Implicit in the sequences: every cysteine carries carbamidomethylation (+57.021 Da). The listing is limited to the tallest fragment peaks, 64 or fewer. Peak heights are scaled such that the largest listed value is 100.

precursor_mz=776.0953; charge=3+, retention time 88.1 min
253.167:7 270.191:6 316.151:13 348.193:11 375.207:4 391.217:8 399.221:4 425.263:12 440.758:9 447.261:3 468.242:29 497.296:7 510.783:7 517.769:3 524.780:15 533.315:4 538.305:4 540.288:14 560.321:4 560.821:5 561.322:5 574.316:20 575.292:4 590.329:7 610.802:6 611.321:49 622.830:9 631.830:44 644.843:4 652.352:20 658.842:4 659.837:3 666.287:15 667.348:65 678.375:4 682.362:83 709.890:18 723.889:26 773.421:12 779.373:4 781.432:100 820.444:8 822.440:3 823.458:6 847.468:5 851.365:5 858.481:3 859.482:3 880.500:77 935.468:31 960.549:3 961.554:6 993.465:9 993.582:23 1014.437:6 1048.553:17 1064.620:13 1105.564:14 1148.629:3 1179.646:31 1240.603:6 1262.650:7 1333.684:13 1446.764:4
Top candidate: [Formyl]-IKPGNNPADLVDAIVVAADHLR (65%) / [Formyl]-IKPGNNPADLVDAVIVAADHLR (5%)
These differ by one swap of neighbours.
Annotated peaks (best match):
y3: 425.263
y4: 540.288
y5: 611.321
y6: 682.362
y7: 781.432
y7++: 391.217
y8: 880.500
y8++: 440.758
y9: 993.582
y9++: 497.296
y10: 1064.620
y11: 1179.646
y11++: 590.329
b5: 538.305
b6: 652.352
b7++: 375.207
b8: 820.444
b9: 935.468
b9++: 468.242
b10: 1048.553
b10++: 524.780
b11++: 574.316
b12: 1262.650
b12++: 631.830
b13: 1333.684
b13++: 667.348
b14: 1446.764
b14++: 723.889
b15++: 773.421
b17++: 858.481
b12-H2O++: 622.830
b13-NH3++: 658.842

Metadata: The sample was obtained from Adineta vaga. Protein cleavage by trypsin. For these measurements the instrument was timsTOF Pro.